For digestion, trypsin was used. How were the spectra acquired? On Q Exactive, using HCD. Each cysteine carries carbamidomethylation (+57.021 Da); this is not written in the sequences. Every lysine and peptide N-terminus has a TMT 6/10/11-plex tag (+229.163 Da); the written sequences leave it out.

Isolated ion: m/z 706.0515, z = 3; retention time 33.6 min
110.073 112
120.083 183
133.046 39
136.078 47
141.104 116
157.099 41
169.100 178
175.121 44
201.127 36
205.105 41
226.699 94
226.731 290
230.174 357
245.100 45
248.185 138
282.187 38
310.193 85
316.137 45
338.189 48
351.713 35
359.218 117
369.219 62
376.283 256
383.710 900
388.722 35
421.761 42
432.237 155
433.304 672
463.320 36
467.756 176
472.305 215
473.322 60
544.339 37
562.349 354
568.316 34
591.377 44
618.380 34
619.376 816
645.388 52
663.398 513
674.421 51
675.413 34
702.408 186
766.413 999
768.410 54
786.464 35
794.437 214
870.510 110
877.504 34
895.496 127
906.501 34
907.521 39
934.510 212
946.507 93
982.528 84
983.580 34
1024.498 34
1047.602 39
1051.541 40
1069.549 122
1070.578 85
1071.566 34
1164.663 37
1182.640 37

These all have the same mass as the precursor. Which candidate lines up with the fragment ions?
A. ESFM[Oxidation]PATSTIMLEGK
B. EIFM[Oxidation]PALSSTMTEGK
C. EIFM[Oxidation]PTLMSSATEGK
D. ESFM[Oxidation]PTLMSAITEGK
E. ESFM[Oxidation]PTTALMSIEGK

Answer: B
Matches (b and y ions) = 5 for A, 15 for B, 8 for C, 8 for D and 5 for E.

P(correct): 99%
Annotation: {"y1": 376.283, "y2": 433.304, "y3": 562.349, "y4": 663.398, "y5": 794.437, "y6": 895.496, "y7": 982.528, "y8": 1069.549, "y9": 1182.640, "b1": 359.218, "b2": 472.305, "b3": 619.376, "b4": 766.413, "b6": 934.510, "b7": 1047.602, "y3-18": 544.339, "y4-18": 645.388, "y5-18(2+)": 388.722, "y8-18": 1051.541, "b4-64": 702.408, "b6-64": 870.510, "b7-64": 983.580, "a3": 591.377, "a6": 906.501, "int(PA-28)": 141.104, "int(PA)": 169.100, "int(LS)": 201.127, "int(M[Oxidation]P)": 245.100, "int(PAL)": 282.187, "int(M[Oxidation]PA)": 316.137, "int(PALS)": 369.219, "F immonium": 120.083, "whole tag": 230.174}